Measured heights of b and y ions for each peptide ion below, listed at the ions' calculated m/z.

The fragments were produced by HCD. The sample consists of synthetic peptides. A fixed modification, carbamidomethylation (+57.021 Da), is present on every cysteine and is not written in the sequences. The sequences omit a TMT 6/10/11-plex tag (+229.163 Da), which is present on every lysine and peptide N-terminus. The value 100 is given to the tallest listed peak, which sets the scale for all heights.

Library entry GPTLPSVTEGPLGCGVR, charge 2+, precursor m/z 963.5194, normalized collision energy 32
m/z 175.119; ab 24; annotation y1
m/z 287.192; ab 34; annotation b1
m/z 331.209; ab 6; annotation y3
m/z 384.244; ab 5; annotation b2
m/z 485.292; ab 60; annotation b3
m/z 491.239; ab 4; annotation y4
m/z 548.261; ab 9; annotation y5
m/z 598.376; ab 56; annotation b4
m/z 695.429; ab 2; annotation b5
m/z 758.398; ab 8; annotation y7
m/z 782.461; ab 11; annotation b6
m/z 815.419; ab 64; annotation y8
m/z 881.529; ab 11; annotation b7
m/z 944.462; ab 8; annotation y9
m/z 982.577; ab 6; annotation b8
m/z 1045.510; ab 16; annotation y10
m/z 1111.620; ab 12; annotation b9
m/z 1144.578; ab 6; annotation y11
m/z 1168.641; ab 13; annotation b10
m/z 1231.610; ab 9; annotation y12
m/z 1328.663; ab 100; annotation y13
m/z 1378.778; ab 3; annotation b12
m/z 1441.747; ab 9; annotation y14
m/z 1542.794; ab 4; annotation y15
m/z 1595.830; ab 3; annotation b14
m/z 1639.847; ab 12; annotation y16
m/z 1652.852; ab 2; annotation b15
m/z 1751.920; ab 8; annotation b16

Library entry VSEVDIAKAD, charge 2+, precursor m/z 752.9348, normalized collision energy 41
m/z 329.239; ab 30; annotation b1
m/z 416.271; ab 16; annotation b2
m/z 545.313; ab 39; annotation b3
m/z 562.340; ab 19; annotation y3
m/z 633.377; ab 23; annotation y4
m/z 644.382; ab 14; annotation b4
m/z 650.897; ab 15; annotation b8 2+
m/z 686.416; ab 5; annotation b9 2+
m/z 746.461; ab 25; annotation y5
m/z 759.409; ab 100; annotation b5
m/z 861.488; ab 12; annotation y6
m/z 872.493; ab 23; annotation b6
m/z 943.530; ab 20; annotation b7
m/z 960.556; ab 16; annotation y7
m/z 1089.599; ab 3; annotation y8
m/z 1176.631; ab 14; annotation y9

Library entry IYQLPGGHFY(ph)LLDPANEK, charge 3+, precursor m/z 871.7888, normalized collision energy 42
m/z 343.254; ab 42; annotation b1
m/z 376.276; ab 46; annotation y1
m/z 394.229; ab 2; annotation y5 2+
m/z 505.318; ab 20; annotation y2
m/z 506.318; ab 29; annotation b2
m/z 548.311; ab 69; annotation b8 2+
m/z 619.361; ab 24; annotation y3
m/z 621.845; ab 20; annotation b9 2+
m/z 634.376; ab 87; annotation b3
m/z 690.398; ab 16; annotation y4
m/z 743.360; ab 33; annotation b10 2+
m/z 747.460; ab 79; annotation b4
m/z 787.451; ab 100; annotation y5
m/z 799.902; ab 2; annotation b11 2+
m/z 844.513; ab 2; annotation b5
m/z 901.534; ab 12; annotation b6
m/z 902.478; ab 15; annotation y6
m/z 958.556; ab 49; annotation b7
m/z 1015.562; ab 5; annotation y7
m/z 1095.615; ab 4; annotation b8
m/z 1128.646; ab 3; annotation y8

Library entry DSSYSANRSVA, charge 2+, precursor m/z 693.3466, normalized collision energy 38
m/z 189.123; ab 15; annotation y2
m/z 276.155; ab 2; annotation y3
m/z 345.197; ab 100; annotation b1
m/z 432.229; ab 27; annotation b2
m/z 477.736; ab 2; annotation y9 2+
m/z 519.261; ab 47; annotation b3
m/z 546.299; ab 9; annotation y5
m/z 555.773; ab 55; annotation b8 2+
m/z 599.289; ab 24; annotation b9 2+
m/z 617.337; ab 10; annotation y6
m/z 648.823; ab 14; annotation b10 2+
m/z 682.325; ab 45; annotation b4
m/z 704.369; ab 14; annotation y7
m/z 769.357; ab 46; annotation b5
m/z 840.394; ab 30; annotation b6
m/z 867.432; ab 6; annotation y8
m/z 954.464; ab 25; annotation y9
m/z 1041.496; ab 48; annotation y10
m/z 1110.538; ab 1; annotation b8